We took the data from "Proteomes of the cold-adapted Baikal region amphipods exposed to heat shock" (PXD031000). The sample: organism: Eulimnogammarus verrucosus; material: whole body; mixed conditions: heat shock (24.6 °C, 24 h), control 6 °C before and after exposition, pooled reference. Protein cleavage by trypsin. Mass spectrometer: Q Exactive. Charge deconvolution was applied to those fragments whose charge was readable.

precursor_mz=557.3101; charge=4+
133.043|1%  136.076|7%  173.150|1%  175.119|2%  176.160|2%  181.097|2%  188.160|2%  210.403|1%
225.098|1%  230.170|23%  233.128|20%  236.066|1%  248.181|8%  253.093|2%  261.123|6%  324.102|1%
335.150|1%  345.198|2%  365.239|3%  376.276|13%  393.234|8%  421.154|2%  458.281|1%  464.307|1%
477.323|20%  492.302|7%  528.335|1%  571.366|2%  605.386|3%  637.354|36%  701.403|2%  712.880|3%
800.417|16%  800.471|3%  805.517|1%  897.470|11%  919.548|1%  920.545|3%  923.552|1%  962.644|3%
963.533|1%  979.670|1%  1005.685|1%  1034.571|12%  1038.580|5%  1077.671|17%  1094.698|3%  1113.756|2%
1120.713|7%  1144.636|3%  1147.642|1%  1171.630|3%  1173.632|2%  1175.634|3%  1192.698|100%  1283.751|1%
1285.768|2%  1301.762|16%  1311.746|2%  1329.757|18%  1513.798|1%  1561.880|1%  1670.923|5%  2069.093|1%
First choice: (tmt)-YVLK(tmt)DDHPYC(cam)TK(tmt) 99%
PTMs: a TMT 6/10/11-plex tag on the N-terminus, a TMT 6/10/11-plex tag on K4, carbamidomethylation on C10 and a TMT 6/10/11-plex tag on K12
Elemental formula: C93[13C]12H163N20[15N]3O27S
Monoisotopic mass: 2225.2123 Da
Matched intensity: 78%
Residues whose order the peaks leave open: none
Fragment matches: C(cam) immonium = 133.043, Y immonium = 136.076, int. DH-CO = 225.098, intact tag = 230.170, int. PY-CO = 233.128, int. DH = 253.093, int. PY = 261.123, int. YC(cam) = 324.102, a1 = 365.239, y1 = 376.276, b1 = 393.234, int. PYC(cam) = 421.154, a2 = 464.307, y2 = 477.323, b2 = 492.302, b3 = 605.386, y3 = 637.354, int. LK(tmt)DD = 701.403, y4 = 800.417, y5 = 897.470, b4 = 962.644, b5 = 1077.671, b6 = 1192.698, a7 = 1301.762, b7-H2O = 1311.746, b7 = 1329.757